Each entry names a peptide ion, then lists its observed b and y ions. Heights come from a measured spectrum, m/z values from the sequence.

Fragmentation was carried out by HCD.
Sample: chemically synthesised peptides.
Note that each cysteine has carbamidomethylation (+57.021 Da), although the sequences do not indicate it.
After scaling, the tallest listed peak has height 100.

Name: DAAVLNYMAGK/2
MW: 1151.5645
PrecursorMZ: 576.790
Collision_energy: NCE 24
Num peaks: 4
147.113 100 y1
275.171 63 y3
878.408 45 b8
1006.466 37 b10

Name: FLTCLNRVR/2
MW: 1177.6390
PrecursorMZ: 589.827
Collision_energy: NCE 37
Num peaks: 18
175.119 100 y1
261.160 56 b2
272.669 2 y4++
274.187 15 y2
329.211 6 y5++
362.207 8 b3
409.227 11 y6++
430.288 5 y3
459.751 36 y7++
516.293 34 y8++
522.238 2 b4
544.331 22 y4
657.415 8 y5
817.446 13 y6
905.466 22 b7
918.494 22 y7
1004.535 7 b8
1031.578 3 y8

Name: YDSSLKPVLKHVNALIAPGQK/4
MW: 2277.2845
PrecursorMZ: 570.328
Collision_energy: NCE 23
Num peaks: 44
147.113 3 y1
215.126 17 y4++
250.645 15 y5++
279.098 37 b2
307.187 11 y6++
332.193 3 y3
347.674 1 b6++
363.729 5 y7++
366.130 3 b3
429.246 80 y4
445.735 1 b8++
453.162 1 b4
494.609 11 b13+++
500.283 74 y5
502.277 2 b9++
505.803 2 y10++
518.288 33 b14+++
528.991 10 y15+++
555.982 63 b15+++
566.324 36 b10++
571.689 2 y16+++
574.333 4 y11++
593.677 20 b16+++
609.384 1 y17+++
613.367 97 y6
617.356 12 b17+++
634.854 3 b11++
638.380 16 y12++
638.395 16 y18+++
667.405 100 y19+++
684.388 6 b12++
694.922 13 y13++
705.748 56 y20+++
726.451 9 y7
741.409 8 b13++
776.928 57 b14++
792.983 11 y15++
797.488 5 y8
833.470 65 b15++
890.012 18 b16++
911.531 3 y9
925.530 8 b17++
1003.546 1 b9
1010.599 1 y10

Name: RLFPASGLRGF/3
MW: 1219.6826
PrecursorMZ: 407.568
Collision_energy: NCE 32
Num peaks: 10
166.086 25 y1
223.108 6 y2
270.192 17 b2
379.209 5 y3
417.261 100 b3
492.293 8 y4
549.314 21 y5
585.351 12 b5
636.346 53 y6
707.383 15 y7

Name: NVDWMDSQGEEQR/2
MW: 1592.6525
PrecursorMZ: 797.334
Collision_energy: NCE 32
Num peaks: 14
175.119 50 y1
214.119 84 b2
303.178 17 y2
329.146 77 b3
432.220 18 y3
515.225 26 b4
561.263 11 y4
618.284 41 y5
746.343 16 y6
833.375 93 y7
948.402 97 y8
1079.442 97 y9
1265.521 54 y10
1380.548 100 y11